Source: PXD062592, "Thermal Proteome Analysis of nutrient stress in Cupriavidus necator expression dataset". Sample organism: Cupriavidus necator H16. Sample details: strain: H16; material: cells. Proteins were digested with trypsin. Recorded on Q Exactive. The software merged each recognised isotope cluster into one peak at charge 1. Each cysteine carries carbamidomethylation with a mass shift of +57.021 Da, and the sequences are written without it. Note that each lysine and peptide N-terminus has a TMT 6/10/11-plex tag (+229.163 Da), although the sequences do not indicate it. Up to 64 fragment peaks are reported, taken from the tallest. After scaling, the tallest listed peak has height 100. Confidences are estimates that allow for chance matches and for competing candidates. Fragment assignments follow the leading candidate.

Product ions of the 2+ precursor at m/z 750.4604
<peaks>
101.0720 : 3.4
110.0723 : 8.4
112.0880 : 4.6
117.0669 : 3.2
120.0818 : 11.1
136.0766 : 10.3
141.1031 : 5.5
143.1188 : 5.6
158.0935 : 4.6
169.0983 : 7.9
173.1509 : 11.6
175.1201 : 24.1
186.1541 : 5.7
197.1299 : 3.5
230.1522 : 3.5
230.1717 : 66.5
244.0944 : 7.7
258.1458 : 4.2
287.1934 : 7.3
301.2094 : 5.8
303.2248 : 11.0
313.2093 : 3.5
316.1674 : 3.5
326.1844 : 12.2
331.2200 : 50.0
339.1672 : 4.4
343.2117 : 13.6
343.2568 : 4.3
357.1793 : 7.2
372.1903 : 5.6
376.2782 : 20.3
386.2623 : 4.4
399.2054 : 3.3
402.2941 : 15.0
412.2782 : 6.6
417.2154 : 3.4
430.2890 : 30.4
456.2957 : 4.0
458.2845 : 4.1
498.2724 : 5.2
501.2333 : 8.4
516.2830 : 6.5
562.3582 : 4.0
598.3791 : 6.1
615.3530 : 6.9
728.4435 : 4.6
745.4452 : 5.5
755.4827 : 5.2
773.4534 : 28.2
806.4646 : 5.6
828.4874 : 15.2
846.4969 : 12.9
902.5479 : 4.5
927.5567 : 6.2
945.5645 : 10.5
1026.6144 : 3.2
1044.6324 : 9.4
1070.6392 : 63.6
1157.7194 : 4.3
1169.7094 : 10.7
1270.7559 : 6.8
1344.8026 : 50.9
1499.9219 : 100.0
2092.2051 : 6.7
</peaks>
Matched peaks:
m/z 175.1201: y1
m/z 343.2117: y3
m/z 456.2957: y4
m/z 755.4827: y7
m/z 902.5479: y8
m/z 1070.6392: y10
m/z 1169.7094: y11
m/z 331.2200: b1
m/z 430.2890: b2
m/z 598.3791: b4
m/z 745.4452: b5
m/z 846.4969: b6
m/z 945.5645: b7
m/z 1044.6324: b8
m/z 1157.7194: b9
m/z 158.0935: y1-NH3
m/z 326.1844: y3-NH3
m/z 412.2782: b2-H2O
m/z 828.4874: b6-H2O
m/z 927.5567: b7-H2O
m/z 1026.6144: b8-H2O
m/z 303.2248: a1
m/z 402.2941: a2
m/z 1499.9219: precursor
m/z 141.1031: internal PA-CO
m/z 169.0983: internal PA
m/z 197.1299: internal VP
m/z 316.1674: internal PAF
m/z 417.2154: internal PAFT
m/z 516.2830: internal PAFTV
m/z 615.3530: internal PAFTVV
m/z 112.0880: immonium R-NH3
m/z 120.0818: immonium F
m/z 230.1717: intact tag
Suggested sequence: TVPAFTVVIPAR
Certainty: firm
Could also be: n/a
Mods: only the fixed ones; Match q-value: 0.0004; Protein: 3-deoxy-manno-octulosonate cytidylyltransferase (kdsB, Q0KE19); Taxon: Cupriavidus necator; Measured neutral mass: 1498.906 Da